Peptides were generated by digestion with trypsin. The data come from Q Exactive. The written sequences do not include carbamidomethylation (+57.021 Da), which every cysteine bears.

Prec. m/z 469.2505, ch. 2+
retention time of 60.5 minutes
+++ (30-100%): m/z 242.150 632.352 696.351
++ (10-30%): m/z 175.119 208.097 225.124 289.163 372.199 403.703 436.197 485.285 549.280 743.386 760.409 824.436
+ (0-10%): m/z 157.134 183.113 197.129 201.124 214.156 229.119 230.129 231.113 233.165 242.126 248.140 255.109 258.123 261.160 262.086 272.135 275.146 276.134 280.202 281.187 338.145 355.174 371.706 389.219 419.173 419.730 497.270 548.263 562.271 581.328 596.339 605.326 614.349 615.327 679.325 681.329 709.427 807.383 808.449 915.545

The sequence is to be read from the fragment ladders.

For the precursor at m/z 469.2505 in charge state 2+, the neutral mass is 936.486 Da.

y ladder from the C-terminus, baseline water + proton = 19.018:
y1 175.119: +156.101 = R
y2 289.163: +114.044 = N
y3 436.197: +147.034 = M(+15.99)
y4 549.280: +113.083 = L/I
y5 696.351: +147.071 = F
Last y ion to MH+: 241.14 = a mass that would fit L/I + Q

b ions: N-terminus first, starting mass one proton (1.007):
b2 242.150: +241.143 = a mass that would fit L/I + Q
b3 389.219: +147.069 = F

The steps fix <gap 241.143>FLM[Oxidation]NR, where a mass stands for residues that they leave open. Any L could be I.

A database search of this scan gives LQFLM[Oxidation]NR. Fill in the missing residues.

241.143: LQ, 241.143 by calculation
The peptide's calculated mass is 936.485 Da.

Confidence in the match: near certain
Peaks accounted for: y1+ = 175.119, a2+ = 214.156, b2-NH3+ = 225.124, FL-CO internal = 233.165, b2+ = 242.150, QF-CO internal = 248.140, FL internal = 261.160, M[Oxidation]N internal = 262.086, y2-NH3+ = 272.135, y4++ = 275.146, QF internal = 276.134, y2+ = 289.163, y3-CH4SO+ = 372.199, b3+ = 389.219, y3-NH3+ = 419.173, y3+ = 436.197, y4-CH4SO+ = 485.285, y4+ = 549.280, y5-CH4SO+ = 632.352, y5-NH3+ = 679.325, y5+ = 696.351, y6-CH4SO+ = 760.409, y6-NH3+ = 807.383